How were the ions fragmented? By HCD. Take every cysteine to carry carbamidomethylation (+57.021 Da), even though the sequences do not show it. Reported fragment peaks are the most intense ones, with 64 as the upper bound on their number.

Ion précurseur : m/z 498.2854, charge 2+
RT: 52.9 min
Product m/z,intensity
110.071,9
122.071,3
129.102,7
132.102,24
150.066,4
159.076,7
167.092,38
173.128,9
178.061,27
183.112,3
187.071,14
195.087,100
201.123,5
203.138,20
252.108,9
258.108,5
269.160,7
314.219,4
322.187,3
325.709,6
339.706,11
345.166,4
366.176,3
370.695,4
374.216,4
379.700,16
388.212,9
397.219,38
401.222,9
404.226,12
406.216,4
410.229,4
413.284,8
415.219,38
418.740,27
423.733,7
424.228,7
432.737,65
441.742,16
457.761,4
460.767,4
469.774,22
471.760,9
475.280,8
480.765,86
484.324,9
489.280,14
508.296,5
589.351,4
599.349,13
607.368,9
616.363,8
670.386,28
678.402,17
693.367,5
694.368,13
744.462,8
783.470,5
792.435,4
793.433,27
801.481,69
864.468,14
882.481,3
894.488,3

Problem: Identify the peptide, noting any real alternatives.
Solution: GHGKKVADAL
ID confidence: confident, 99%
Other candidates: n/a

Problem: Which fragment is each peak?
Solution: 132.102 = y1; 203.138 = y2; 616.363 = y6; 744.462 = y7; 801.481 = y8; 469.774 = y9^2; 195.087 = b2; 252.108 = b3; 508.296 = b5; 607.368 = b6; 678.402 = b7; 339.706 = b7^2; 793.433 = b8; 397.219 = b8^2; 864.468 = b9; 432.737 = b9^2; 783.470 = y8-H2O; 460.767 = y9-H2O^2; 589.351 = b6-H2O; 388.212 = b8-H2O^2; 423.733 = b9-H2O^2; 424.228 = b9-NH3^2; 167.092 = a2; 489.280 = precursor-H2O^2; 159.076 = internal AD-CO; 187.071 = internal AD; 258.108 = internal ADA; 314.219 = internal GKK; 413.284 = internal GKKV; 110.071 = imm. H

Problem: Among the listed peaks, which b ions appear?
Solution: b2, b3, b5, b6, b7, b8 and b9.

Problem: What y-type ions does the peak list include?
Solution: y1, y2, y6, y7, y8 and y9.

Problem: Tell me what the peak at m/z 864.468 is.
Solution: The ion b9 gives the peak at m/z 864.468; it corresponds to the first 9 residues (GHGKKVADA), charge 1+.